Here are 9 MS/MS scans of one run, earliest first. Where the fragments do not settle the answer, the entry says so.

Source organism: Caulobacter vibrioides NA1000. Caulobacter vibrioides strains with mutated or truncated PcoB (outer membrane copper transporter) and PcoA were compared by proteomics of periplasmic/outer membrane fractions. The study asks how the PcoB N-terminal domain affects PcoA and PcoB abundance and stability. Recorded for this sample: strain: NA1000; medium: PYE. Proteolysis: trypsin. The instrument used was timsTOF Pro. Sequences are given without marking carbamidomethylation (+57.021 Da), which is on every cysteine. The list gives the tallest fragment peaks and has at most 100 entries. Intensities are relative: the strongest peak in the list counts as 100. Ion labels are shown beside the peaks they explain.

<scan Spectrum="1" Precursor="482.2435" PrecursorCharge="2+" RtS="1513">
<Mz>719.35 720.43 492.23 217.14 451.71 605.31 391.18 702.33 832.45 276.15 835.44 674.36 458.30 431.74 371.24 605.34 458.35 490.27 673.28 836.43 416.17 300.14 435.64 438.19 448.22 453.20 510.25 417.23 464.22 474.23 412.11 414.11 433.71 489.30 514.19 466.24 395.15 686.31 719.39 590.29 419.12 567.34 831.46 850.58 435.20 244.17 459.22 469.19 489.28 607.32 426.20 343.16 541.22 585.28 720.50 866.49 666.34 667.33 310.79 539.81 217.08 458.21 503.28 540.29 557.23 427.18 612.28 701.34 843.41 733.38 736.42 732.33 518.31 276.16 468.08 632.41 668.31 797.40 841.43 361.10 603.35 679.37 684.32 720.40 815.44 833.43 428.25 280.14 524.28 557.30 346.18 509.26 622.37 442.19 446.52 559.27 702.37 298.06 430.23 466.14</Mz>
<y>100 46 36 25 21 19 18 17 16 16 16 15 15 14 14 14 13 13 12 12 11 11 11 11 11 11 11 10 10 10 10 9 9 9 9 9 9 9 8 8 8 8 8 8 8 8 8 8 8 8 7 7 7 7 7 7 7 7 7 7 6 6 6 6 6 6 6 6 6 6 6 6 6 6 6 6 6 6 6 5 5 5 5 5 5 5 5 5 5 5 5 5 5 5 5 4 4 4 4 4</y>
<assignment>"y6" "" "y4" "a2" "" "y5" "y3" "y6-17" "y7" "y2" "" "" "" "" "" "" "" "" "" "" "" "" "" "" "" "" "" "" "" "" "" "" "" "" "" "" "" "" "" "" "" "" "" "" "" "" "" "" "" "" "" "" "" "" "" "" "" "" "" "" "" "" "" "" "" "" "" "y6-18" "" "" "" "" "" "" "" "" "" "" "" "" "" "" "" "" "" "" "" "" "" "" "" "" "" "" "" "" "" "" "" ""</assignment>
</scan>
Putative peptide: MINLTDEK
ID confidence: firm, 99%

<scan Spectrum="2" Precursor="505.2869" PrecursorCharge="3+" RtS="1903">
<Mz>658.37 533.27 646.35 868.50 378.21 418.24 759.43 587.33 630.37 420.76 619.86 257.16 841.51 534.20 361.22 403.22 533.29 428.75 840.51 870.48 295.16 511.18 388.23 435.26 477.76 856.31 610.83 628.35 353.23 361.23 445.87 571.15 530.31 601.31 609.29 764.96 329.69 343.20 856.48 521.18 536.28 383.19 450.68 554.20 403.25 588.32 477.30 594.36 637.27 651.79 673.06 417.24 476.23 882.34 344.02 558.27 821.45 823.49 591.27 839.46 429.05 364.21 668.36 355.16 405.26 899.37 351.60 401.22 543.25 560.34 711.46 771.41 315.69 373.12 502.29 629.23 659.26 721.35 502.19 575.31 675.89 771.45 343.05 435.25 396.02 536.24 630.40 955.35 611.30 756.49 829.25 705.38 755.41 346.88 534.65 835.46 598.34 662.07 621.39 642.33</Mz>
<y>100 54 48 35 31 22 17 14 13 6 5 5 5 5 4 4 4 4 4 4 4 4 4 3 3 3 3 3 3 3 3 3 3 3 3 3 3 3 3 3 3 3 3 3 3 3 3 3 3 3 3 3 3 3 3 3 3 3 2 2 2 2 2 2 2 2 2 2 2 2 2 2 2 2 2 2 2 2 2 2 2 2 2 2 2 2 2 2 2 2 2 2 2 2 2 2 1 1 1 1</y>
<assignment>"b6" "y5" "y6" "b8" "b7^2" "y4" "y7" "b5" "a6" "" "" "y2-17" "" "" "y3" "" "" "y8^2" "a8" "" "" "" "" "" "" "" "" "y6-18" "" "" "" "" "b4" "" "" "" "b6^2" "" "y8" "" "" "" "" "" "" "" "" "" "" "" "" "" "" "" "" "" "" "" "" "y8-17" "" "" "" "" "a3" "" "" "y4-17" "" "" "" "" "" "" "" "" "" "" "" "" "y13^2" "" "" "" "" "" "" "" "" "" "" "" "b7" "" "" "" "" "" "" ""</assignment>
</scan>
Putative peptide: YIRPGAPLLDGSVR
ID confidence: firm, 99%

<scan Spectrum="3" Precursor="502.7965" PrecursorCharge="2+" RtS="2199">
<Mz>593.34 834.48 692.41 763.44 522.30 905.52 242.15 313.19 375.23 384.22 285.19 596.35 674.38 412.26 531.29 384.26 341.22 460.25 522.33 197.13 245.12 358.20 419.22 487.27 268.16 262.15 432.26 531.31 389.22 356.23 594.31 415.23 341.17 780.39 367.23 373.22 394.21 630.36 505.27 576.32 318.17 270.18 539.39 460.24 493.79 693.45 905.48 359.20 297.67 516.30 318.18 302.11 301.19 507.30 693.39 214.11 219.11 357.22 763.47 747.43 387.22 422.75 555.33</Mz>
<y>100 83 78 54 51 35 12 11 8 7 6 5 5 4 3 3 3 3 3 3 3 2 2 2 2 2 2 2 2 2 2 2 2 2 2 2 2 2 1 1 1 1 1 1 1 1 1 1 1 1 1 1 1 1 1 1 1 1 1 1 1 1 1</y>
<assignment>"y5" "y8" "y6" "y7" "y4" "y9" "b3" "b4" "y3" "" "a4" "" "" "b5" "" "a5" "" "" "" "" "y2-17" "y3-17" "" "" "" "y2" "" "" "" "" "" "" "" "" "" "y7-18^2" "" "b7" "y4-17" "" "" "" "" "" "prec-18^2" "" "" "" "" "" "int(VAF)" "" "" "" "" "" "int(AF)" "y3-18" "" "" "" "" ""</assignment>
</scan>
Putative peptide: VAAAVAFLSR
ID confidence: firm, 99%

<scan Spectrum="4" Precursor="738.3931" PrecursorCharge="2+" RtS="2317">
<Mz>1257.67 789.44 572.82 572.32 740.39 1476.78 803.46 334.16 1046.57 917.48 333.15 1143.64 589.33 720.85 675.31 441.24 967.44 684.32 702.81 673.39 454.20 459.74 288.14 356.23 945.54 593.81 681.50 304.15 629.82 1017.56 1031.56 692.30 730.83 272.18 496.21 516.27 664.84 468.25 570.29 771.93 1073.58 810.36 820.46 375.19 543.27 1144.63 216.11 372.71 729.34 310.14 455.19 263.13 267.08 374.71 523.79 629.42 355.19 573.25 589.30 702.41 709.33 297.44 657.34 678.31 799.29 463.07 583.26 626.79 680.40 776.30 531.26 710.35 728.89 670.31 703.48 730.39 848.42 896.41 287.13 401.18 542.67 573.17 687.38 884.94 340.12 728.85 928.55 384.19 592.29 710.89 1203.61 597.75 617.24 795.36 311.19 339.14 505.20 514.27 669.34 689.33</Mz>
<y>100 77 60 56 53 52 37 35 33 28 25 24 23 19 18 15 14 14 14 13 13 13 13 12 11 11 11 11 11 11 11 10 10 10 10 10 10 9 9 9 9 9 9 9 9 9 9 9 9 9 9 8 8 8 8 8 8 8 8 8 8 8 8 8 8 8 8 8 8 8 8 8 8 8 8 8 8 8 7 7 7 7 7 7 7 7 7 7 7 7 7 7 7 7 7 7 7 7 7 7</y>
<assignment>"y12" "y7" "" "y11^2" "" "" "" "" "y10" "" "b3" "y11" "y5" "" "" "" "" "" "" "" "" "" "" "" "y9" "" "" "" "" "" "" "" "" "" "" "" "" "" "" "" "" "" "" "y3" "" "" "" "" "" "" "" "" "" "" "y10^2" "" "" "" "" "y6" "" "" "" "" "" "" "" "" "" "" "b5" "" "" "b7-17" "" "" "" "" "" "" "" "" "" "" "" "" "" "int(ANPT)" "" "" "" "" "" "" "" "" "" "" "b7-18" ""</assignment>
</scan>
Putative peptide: FANPTGVSLTLAER
ID confidence: firm, 99%

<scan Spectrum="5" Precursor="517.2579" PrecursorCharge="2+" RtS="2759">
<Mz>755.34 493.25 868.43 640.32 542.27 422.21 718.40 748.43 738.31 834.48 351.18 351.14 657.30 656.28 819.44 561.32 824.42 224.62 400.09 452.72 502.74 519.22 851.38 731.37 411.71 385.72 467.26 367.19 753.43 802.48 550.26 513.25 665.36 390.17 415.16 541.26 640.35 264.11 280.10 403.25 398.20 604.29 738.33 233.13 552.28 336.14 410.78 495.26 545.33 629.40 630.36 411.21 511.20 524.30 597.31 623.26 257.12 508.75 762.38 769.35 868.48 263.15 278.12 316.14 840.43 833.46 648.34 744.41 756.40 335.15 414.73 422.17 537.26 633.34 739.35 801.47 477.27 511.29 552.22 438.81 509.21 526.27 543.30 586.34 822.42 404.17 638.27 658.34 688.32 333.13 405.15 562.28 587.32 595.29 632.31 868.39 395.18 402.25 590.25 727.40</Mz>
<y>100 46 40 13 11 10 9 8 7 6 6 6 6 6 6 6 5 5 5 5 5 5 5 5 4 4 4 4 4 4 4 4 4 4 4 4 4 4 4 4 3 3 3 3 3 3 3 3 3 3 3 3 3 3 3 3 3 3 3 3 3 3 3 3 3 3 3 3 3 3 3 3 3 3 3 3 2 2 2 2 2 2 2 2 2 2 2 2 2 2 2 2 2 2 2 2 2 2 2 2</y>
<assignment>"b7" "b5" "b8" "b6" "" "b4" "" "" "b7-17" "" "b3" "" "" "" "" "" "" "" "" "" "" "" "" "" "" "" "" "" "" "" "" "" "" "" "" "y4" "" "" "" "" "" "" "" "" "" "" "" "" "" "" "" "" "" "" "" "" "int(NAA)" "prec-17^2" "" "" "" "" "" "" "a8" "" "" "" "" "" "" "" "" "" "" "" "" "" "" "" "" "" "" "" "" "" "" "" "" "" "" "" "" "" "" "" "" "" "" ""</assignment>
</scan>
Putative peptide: VHNAAFDLF
ID confidence: firm, 98%

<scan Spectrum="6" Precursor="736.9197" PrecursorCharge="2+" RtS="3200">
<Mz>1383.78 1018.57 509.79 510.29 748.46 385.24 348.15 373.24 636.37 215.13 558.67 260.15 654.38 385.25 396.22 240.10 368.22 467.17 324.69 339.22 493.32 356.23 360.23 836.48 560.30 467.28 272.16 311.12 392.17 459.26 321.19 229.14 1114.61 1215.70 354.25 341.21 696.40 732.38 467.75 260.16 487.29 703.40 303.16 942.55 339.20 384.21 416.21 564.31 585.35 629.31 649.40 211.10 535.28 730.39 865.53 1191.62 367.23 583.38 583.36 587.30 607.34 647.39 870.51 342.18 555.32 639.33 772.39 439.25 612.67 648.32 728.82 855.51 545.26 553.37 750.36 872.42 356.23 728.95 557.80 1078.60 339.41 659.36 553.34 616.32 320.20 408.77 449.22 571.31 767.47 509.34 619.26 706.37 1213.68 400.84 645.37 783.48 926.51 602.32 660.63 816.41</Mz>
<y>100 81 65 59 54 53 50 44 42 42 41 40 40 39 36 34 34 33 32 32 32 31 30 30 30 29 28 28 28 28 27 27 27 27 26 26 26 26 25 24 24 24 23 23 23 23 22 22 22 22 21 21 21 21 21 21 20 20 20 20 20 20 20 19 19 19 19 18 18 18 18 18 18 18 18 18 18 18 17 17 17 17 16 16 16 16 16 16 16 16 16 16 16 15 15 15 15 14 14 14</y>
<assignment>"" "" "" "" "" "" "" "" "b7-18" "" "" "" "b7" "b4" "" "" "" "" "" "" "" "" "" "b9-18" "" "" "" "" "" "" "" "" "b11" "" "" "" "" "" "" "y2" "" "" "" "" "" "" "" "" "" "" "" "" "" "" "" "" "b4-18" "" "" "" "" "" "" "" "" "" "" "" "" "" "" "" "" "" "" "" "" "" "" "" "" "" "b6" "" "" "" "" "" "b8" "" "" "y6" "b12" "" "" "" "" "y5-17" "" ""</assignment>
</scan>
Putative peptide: LGLTPATISPYVIQ
ID confidence: fair, 75%

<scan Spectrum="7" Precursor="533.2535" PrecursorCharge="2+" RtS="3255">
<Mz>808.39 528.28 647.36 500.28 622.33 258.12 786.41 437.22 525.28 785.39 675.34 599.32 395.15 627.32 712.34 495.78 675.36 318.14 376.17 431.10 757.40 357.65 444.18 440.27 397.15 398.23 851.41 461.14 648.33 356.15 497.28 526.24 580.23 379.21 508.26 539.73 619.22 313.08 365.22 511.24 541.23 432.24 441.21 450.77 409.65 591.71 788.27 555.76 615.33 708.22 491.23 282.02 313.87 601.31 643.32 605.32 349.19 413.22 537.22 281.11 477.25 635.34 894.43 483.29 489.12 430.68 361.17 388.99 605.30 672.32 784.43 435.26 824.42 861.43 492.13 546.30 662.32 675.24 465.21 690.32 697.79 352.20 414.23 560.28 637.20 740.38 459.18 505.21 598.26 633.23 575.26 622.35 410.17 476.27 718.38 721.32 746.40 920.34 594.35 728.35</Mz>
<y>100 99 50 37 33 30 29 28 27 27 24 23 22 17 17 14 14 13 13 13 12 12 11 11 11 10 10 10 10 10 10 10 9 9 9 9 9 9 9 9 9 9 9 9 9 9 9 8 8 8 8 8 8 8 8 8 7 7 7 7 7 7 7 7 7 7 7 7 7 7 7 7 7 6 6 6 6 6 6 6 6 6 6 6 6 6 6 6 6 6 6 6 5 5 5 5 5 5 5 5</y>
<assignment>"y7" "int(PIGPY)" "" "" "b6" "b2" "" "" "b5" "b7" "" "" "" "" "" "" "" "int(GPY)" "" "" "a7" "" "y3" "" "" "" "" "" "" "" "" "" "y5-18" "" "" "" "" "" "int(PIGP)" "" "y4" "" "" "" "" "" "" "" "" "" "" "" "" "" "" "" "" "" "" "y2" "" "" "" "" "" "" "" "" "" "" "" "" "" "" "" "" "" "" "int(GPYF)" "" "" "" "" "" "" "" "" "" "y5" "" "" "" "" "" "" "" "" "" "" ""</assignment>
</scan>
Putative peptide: AWPIGPYFD
ID confidence: good, 95%

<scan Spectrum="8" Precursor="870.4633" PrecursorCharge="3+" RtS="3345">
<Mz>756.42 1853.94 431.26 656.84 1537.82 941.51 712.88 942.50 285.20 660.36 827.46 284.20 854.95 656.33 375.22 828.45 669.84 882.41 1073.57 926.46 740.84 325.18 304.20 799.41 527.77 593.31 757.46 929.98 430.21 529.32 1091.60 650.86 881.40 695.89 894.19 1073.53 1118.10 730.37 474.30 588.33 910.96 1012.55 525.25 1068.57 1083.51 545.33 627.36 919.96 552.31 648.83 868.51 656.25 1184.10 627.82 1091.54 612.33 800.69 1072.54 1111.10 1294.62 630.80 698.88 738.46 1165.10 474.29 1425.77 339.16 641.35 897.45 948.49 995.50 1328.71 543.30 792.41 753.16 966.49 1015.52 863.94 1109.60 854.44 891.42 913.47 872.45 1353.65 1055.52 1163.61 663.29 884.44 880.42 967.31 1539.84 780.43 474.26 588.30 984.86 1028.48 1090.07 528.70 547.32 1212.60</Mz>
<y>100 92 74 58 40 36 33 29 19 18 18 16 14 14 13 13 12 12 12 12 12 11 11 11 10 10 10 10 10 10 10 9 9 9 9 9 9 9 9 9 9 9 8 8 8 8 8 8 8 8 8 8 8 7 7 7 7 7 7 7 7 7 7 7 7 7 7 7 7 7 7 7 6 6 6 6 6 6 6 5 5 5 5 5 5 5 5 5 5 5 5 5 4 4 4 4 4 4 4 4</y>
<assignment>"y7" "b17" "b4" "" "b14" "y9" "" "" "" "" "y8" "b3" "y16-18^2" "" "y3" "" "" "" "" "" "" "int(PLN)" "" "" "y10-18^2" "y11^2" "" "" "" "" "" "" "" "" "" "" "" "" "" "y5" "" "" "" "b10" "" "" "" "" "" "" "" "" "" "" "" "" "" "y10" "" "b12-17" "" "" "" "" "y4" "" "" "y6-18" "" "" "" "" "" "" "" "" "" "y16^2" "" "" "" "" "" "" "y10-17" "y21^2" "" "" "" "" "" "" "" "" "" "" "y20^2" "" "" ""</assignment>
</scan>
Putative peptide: VIAFPLNQQGQDLLMNAPANVLDK
ID confidence: firm, 99%

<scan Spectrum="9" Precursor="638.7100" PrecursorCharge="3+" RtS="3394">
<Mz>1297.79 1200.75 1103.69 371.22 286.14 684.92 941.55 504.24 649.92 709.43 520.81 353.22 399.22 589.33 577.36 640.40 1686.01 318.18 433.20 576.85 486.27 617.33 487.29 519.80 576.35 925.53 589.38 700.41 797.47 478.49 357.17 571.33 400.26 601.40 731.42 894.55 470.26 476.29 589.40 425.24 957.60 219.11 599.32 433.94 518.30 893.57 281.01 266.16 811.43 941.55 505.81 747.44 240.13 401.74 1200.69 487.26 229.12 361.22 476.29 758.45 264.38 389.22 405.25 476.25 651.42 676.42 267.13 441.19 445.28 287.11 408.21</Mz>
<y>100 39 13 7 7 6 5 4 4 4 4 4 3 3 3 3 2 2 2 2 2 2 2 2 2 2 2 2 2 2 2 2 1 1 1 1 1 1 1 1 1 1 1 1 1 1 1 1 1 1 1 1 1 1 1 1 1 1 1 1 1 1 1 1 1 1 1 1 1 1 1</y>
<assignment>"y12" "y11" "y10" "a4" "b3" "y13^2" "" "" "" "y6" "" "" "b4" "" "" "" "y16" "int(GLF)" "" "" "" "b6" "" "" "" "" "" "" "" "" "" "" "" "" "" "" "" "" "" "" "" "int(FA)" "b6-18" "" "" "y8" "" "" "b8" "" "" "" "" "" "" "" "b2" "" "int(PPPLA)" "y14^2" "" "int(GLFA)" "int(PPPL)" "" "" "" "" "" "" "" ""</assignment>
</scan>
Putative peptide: LDGLFAPPPLAIAHQLIK
ID confidence: firm, 99%